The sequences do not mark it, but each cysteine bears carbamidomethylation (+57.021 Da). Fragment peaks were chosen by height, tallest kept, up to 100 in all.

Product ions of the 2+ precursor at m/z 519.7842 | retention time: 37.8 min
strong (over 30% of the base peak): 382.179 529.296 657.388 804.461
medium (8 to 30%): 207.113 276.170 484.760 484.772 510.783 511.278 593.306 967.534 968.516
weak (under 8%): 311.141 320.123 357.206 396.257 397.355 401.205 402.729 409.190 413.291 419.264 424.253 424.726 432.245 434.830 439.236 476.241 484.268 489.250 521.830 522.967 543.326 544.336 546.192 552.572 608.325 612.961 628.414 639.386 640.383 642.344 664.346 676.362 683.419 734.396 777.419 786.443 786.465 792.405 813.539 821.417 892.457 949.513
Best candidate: AYFKPGIDK (0.99)
Mods: none
Elemental formula: C50H75N11O13
Monoisotopic mass: 1037.5546 Da
Cleavages seen: 8 of 8
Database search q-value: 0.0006
Protein's organism: Flavobacterium johnsoniae
Observed mass: 1037.554 Da
Identified fragments:
m/z 207.113: a2
m/z 276.170: int(FK)
m/z 311.141: int(YF)
m/z 382.179: b3
m/z 402.729: y7^2
m/z 432.245: y4
m/z 439.236: int(YFK)
m/z 484.268: y8^2
m/z 510.783: prec-18^2
m/z 511.278: prec-17^2
m/z 529.296: y5
m/z 639.386: y6-18
m/z 657.388: y6
m/z 664.346: b6
m/z 777.419: b7
m/z 786.443: y7-18
m/z 804.461: y7
m/z 892.457: b8
m/z 949.513: y8-18
m/z 967.534: y8

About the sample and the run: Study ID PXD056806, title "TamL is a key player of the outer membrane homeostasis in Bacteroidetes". The sample analysed here came from Flavobacterium johnsoniae. The peptides result from digestion with trypsin. For these measurements the instrument was timsTOF Pro.